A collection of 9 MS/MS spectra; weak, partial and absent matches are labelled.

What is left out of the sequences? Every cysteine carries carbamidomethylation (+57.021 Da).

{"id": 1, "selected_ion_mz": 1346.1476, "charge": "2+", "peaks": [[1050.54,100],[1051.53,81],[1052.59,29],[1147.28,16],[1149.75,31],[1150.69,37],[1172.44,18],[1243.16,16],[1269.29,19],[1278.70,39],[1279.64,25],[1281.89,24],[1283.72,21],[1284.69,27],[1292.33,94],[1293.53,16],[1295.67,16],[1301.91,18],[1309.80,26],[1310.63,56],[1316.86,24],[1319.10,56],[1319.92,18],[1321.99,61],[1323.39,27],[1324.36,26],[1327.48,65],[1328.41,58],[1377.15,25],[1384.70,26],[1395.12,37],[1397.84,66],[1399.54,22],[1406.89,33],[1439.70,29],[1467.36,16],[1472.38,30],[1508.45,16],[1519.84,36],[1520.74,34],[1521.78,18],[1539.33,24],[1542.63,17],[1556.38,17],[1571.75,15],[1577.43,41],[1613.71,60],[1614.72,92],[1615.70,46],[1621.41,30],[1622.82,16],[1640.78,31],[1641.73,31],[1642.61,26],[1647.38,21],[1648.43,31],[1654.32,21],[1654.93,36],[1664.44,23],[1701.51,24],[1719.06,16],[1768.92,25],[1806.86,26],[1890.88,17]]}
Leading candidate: EAEGAVDEAADILQEVPVETFGAMAK via the M+1 peak
P(correct): 60%
Close rivals: something unlisted 40%
Precursor neutral mass: 2690.281 Da (M+1 peak)
Fragment ions: 1050.54 y10; 1051.53 y10 M+1; 1149.75 y11; 1278.70 y12; 1279.64 y12 M+1; 1284.69 b13; 1384.70 a14; 1406.89 y13; 1519.84 y14; 1520.74 y14 M+1; 1622.82 b16-H2O; 1640.78 b16; 1641.73 b16 M+1

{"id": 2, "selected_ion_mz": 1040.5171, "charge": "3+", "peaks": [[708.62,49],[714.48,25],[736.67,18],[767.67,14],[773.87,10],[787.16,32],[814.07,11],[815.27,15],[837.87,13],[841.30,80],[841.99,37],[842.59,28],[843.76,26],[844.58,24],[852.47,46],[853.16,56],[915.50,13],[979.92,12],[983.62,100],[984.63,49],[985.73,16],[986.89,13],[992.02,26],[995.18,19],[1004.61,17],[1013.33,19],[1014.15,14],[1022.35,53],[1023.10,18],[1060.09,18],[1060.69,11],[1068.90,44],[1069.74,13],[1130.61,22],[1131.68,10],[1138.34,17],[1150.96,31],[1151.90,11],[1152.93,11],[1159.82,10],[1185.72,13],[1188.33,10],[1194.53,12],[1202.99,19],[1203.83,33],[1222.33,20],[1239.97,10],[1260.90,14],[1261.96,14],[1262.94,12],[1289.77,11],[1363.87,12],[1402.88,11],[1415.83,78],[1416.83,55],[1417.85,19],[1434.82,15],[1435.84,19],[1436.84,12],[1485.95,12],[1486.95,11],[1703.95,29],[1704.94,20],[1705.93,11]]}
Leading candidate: TASALRPFPFNSPDAMPSTFPATPNNELK via the M+1 peak
P(correct): 90%
Close rivals: none close
Intensity explained: 44%; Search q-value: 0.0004; From protein: Cytoplasmic tRNA 2-thiolation protein 2 (CHLRE_01g043500v5, A0A2K3E7L8); Taxon: Chlamydomonas reinhardtii; Precursor neutral mass: 3118.529 Da (M+1 peak)
Fragment ions: 708.62 y13++; 714.48 y6; 773.87 y14++; 787.16 b15++; 852.47 b16++; 915.50 y17++; 983.62 y9; 984.63 y9 M+1; 995.18 b19++; 1060.69 a10; 1068.90 b20++; 1130.61 y10; 1131.68 y10 M+1; 1138.34 y21++; 1152.93 b22++; 1185.72 b11-NH3; 1289.77 b12; 1415.83 y13; 1416.83 y13 M+1; 1703.95 b16; 1704.94 b16 M+1

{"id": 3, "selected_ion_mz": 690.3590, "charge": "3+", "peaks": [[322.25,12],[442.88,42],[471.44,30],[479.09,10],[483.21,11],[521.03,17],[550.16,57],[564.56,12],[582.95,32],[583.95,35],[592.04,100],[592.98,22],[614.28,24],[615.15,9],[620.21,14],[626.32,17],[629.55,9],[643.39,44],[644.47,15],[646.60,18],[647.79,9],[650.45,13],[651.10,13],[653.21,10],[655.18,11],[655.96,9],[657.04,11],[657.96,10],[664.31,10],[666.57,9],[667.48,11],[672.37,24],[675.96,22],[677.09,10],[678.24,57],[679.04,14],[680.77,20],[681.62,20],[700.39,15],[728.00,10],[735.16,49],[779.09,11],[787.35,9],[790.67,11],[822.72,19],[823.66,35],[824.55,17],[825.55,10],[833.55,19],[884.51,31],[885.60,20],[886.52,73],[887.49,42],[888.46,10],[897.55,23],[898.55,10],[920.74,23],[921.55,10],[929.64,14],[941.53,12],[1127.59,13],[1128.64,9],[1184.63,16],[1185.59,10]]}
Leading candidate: LPPPPAGQQPGSGPSGPGGAVSR via the M+1 peak
P(correct): 90%
Close rivals: none close
Intensity explained: 45%; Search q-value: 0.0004; From protein: Uncharacterized protein (CHLRE_12g498150v5, A0A2K3D3E8); Taxon: Chlamydomonas reinhardtii; Precursor neutral mass: 2068.055 Da (M+1 peak)
Fragment ions: 322.25 y7++; 442.88 y10++; 471.44 y11++; 521.03 b11++; 564.56 b12++; 583.95 b13-H2O++; 592.04 y14++; 626.32 y7-NH3; 643.39 y7; 644.47 y7 M+1; 700.39 y8; 787.35 y9; 790.67 b18++; 884.51 y10; 885.60 y10 M+1; 886.52 b9; 887.49 b9 M+1; 929.64 y21++; 941.53 y11; 1127.59 b12; 1128.64 b12 M+1; 1184.63 b13; 1185.59 b13 M+1

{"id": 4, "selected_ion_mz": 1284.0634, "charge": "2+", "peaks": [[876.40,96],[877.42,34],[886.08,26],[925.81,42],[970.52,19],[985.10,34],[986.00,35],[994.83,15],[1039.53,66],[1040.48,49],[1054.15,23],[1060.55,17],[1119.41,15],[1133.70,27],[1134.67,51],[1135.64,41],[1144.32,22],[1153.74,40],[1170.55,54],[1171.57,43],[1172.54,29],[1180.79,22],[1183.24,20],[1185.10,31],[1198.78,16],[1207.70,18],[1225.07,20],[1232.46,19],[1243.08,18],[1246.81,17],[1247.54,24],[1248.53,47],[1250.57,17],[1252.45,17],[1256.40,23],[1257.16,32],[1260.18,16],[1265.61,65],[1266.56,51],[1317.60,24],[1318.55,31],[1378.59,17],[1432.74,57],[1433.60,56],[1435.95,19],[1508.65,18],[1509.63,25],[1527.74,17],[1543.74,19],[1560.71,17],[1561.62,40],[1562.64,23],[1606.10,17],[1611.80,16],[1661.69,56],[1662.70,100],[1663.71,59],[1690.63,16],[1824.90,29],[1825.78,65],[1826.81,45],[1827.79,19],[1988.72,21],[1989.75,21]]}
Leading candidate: LFSETYYTQDFMYNQDSDVAK via the M+2 peak
P(correct): 75%
Close rivals: LFSETYYTQDFMYN(deam)QDSDVAK via the M+1 peak 10%; LFSETYYTQ(deam)DFMYNQDSDVAK via the M+1 peak 5%
A deamidated peptide is hard to tell from a heavier isotope of the unmodified one.
From protein: SRCR domain-containing protein (CHLRE_06g306900v5, A0A2K3DRE6); Taxon: Chlamydomonas reinhardtii; Precursor neutral mass: 2566.112 Da (M+2 peak)
Fragment ions (first sequence): 876.40 y8; 877.42 y8 M+1; 1039.53 y9; 1040.48 y9 M+1; 1170.55 y10; 1171.57 y10 M+1; 1248.53 b10; 1317.60 y11; 1378.59 b11-NH3; 1432.74 y12; 1433.60 y12 M+1; 1508.65 b12-H2O; 1509.63 b12-NH3; 1543.74 y13-NH3; 1560.71 y13; 1661.69 y14; 1824.90 y15

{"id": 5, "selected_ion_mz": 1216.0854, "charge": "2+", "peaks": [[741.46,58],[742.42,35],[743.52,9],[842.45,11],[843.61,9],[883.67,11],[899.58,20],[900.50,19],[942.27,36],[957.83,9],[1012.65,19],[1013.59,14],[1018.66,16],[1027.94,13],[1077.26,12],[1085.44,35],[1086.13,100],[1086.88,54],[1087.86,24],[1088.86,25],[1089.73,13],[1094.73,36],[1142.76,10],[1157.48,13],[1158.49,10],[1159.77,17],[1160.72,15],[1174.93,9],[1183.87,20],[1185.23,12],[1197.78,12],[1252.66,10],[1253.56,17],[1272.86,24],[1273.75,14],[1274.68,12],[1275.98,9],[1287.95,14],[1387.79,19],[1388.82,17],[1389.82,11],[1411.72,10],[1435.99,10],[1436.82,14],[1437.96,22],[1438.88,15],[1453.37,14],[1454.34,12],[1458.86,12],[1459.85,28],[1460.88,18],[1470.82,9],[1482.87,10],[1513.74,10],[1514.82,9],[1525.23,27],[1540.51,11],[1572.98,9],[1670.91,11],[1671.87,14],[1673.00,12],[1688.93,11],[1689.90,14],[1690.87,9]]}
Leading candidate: GTTPENEELADLM(ox)LGTPGAAAAAGR via the M+2 peak
P(correct): 85%
Close rivals: GTTPEN(deam)EELADLM(ox)LGTPGAAAAAGR via the M+1 peak 5%
A deamidated peptide is hard to tell from a heavier isotope of the unmodified one.
Intensity explained: 35%; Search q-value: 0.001; From protein: Uncharacterized protein (CHLRE_12g510550v5, A0A2K3D2L5); Taxon: Chlamydomonas reinhardtii; Precursor neutral mass: 2430.156 Da (M+2 peak)
Fragment ions (first sequence): 741.46 y9; 742.42 y9 M+1; 842.45 y10; 899.58 y11; 1012.65 y12; 1013.59 y12 M+1; 1085.44 y22++; 1157.48 b11; 1158.49 b11 M+1; 1159.77 y13; 1160.72 y13 M+1; 1252.66 b12-H2O; 1272.86 y14; 1273.75 y14 M+1; 1387.79 y15; 1388.82 y15 M+1; 1458.86 y16; 1513.74 b14-NH3; 1514.82 b14-NH3 M+1; 1670.91 b16-H2O; 1671.87 b16-NH3; 1673.00 b16-NH3 M+1; 1688.93 b16

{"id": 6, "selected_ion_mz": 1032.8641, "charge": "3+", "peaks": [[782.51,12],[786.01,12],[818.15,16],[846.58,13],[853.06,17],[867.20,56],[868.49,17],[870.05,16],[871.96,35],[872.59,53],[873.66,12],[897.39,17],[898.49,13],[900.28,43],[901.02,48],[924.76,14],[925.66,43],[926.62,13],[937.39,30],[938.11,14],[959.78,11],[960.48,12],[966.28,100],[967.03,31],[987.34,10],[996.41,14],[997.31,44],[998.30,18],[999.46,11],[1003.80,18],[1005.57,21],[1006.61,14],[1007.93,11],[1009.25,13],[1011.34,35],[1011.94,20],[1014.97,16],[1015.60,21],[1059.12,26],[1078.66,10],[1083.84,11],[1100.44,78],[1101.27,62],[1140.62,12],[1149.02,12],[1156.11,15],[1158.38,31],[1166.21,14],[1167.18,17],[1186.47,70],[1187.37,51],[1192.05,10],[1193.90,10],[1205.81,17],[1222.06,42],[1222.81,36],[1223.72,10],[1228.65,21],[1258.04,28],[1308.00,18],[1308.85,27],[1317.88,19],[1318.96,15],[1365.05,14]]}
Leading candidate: no reliable match
Precursor neutral mass: 3095.570 Da

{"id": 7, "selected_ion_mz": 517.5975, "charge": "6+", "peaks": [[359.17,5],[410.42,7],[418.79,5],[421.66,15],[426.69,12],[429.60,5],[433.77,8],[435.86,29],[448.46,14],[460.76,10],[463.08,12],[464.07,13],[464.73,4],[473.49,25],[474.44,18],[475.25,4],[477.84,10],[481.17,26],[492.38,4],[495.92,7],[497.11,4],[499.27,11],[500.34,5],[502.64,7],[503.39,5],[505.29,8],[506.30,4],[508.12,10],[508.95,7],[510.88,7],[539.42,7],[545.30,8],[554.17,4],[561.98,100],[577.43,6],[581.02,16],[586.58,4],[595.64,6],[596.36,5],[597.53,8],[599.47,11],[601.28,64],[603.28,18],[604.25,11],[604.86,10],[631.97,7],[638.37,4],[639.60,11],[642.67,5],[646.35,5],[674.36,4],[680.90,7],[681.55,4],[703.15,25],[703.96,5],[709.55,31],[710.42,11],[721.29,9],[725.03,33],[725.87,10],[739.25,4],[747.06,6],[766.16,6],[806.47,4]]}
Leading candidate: VTRPPSDKYYPLLEYSLSHNPHLCGR via the M+1 peak
P(correct): 98%
Close rivals: none close
Intensity explained: 21%; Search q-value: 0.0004; From protein: Uncharacterized protein (CHLRE_09g396438v5, A0A2K3DEL6); Taxon: Chlamydomonas reinhardtii; Precursor neutral mass: 3099.541 Da (M+1 peak)
Fragment ions: 505.29 y4; 561.98 y14+++; 599.47 y15+++; 638.37 b6; 709.55 b12++; 721.29 y6-H2O or y12++

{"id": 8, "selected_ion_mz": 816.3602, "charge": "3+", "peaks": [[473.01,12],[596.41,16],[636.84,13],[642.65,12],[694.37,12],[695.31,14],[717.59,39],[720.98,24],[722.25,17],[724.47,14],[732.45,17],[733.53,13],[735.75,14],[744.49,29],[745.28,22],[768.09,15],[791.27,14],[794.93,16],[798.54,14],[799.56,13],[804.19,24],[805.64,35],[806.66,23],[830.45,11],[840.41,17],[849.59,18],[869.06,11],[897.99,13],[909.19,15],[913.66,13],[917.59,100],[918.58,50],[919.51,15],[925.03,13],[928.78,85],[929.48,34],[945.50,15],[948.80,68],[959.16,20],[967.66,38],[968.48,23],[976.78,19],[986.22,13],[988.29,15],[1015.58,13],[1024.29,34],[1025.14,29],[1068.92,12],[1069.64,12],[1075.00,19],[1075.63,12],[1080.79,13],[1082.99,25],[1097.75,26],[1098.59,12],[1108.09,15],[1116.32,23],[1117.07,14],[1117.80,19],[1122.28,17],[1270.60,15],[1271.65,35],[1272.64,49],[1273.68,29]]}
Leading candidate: TLALLVHACGCHNSACGSNSCR via the M+2 peak
P(correct): 70%
Close rivals: TLALLVHACGCHN(deam)SACGSNSCR via the M+1 peak 5%; something unlisted 25%
A deamidated peptide is hard to tell from a heavier isotope of the unmodified one.
Precursor neutral mass: 2446.059 Da (M+2 peak)
Fragment ions (first sequence): 724.47 b13++; 768.09 b14++; 840.41 y7 or y15-H2O++; 849.59 y15++; 917.59 y16++; 967.66 y17++; 1024.29 y18++; 1080.79 y19++; 1116.32 y20++

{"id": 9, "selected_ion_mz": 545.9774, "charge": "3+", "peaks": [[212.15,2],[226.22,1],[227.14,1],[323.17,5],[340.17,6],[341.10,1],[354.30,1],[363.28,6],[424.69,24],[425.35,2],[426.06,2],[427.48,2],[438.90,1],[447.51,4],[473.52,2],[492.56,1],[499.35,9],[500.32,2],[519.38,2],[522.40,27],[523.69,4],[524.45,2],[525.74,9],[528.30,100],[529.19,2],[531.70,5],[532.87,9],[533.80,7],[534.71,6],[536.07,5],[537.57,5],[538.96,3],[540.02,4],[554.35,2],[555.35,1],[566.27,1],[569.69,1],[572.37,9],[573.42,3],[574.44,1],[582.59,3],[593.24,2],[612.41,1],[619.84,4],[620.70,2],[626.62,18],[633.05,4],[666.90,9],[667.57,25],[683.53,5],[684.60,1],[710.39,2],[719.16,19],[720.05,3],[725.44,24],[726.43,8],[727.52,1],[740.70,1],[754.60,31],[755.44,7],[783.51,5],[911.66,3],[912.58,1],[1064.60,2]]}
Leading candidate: KAATTVPNKPEPVQR
P(correct): 99%
Close rivals: none close
Intensity explained: 36%; From protein: 6-phosphogluconolactonase (CHLRE_01g034400v5, A0A2K3E6Y0); Taxon: Chlamydomonas reinhardtii; Precursor neutral mass: 1634.910 Da
Fragment ions: 363.28 y6++; 499.35 y4; 500.32 y4 M+1; 532.87 y9++; 572.37 b6; 573.42 b6 M+1; 582.59 y10++; 633.05 y11++; 667.57 b13++; 683.53 y12++; 719.16 y13++; 725.44 y6; 726.43 y6 M+1; 754.60 y14++; 783.51 b8; 911.66 b9; 912.58 b9 M+1; 1064.60 y9

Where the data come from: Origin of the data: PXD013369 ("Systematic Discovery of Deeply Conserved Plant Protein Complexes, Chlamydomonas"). The sample originates from Chlamydomonas reinhardtii. Co-fractionation mass spectrometry (CF-MS) of Chlamydomonas reinhardtii native protein extracts, used to find conserved plant protein complexes. Whole-organism extract of strain UTEX 90 was separated by size exclusion and by ion exchange chromatography. An attempted nuclear extract of the cell-wall-less strain UTEX 2337 was separated by size exclusion. Each fraction was analysed by LC-MS/MS. The digest was prepared with trypsin. Fragments were measured at unit resolution, so match them within 0.5 m/z.